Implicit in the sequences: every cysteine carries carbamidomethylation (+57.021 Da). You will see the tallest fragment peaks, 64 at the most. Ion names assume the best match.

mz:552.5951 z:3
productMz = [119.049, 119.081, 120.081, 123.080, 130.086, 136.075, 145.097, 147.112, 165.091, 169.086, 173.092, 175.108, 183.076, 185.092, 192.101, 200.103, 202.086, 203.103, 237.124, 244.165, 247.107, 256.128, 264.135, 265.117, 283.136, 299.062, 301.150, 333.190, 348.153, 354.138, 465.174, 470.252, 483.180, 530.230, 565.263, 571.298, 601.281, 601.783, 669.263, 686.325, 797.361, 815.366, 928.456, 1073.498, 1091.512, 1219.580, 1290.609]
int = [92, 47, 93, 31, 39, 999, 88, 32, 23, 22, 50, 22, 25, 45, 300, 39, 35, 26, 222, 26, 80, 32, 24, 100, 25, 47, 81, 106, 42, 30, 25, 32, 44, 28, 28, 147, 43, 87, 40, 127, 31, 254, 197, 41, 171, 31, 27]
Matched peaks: 147.112 -> y1, 333.190 -> y2, 470.252 -> y3, 571.298 -> y4, 686.325 -> y5, 815.366 -> y6, 928.456 -> y7, 1091.512 -> y8, 1219.580 -> y9, 1290.609 -> y10, 265.117 -> b2, 565.263 -> b5, 130.086 -> y1-NH3, 797.361 -> y6-H2O, 1073.498 -> y8-H2O, 601.281 -> y9-H2O 2+, 601.783 -> y9-NH3 2+, 247.107 -> b2-H2O, 348.153 -> b3-H2O, 237.124 -> a2, 145.097 -> internal TA-CO, 173.092 -> internal TA, 175.108 -> internal TT-CO, 185.092 -> internal TT-H2O, 200.103 -> internal AQ, 203.103 -> internal TT, 301.150 -> internal TAQ, 354.138 -> internal DTH, 483.180 -> internal EDTH, 136.075 -> immonium Y
Suggested sequence: YTTAQYLEDTHWK - 99%
Mods: none | Precursor mass error: +0.4 ppm | Explained intensity: 78% | Protein match: ABM domain-containing protein (CHLRE_03g196550v5, A0A2K3DYN5) | Protein's organism: Chlamydomonas reinhardtii | Neutral mass: 1654.763 Da

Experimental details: This one is from Chlamydomonas reinhardtii. Sample conditions: material: soluble secretome of mating gametes; extract: SDS-PAGE gel slice, tryptic digest. Proteolysis was carried out with trypsin. The peptides were measured on Orbitrap Fusion.